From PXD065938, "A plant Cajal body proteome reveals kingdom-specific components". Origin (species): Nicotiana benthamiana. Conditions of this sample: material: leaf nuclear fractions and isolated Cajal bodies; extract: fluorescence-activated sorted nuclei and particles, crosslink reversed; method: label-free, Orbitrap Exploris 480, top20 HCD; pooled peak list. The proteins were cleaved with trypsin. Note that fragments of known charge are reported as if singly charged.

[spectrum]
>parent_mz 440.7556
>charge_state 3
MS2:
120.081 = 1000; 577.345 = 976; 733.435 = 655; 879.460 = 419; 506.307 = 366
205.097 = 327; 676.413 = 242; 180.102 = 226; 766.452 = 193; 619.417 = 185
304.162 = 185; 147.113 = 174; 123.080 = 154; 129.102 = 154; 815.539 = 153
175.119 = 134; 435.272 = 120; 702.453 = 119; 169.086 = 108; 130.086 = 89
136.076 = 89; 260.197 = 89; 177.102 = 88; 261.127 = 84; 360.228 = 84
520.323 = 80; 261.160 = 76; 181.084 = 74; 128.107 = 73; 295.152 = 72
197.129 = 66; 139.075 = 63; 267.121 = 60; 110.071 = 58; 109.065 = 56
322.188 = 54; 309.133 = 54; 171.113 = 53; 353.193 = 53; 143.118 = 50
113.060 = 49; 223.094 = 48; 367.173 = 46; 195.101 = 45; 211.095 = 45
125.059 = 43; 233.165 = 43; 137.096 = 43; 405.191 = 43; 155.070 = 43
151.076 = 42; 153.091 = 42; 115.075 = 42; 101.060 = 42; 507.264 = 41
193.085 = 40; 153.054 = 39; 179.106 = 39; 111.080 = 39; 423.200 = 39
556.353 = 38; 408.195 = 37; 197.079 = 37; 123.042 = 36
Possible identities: no peptide assigned
Measured neutral mass: 1319.245 Da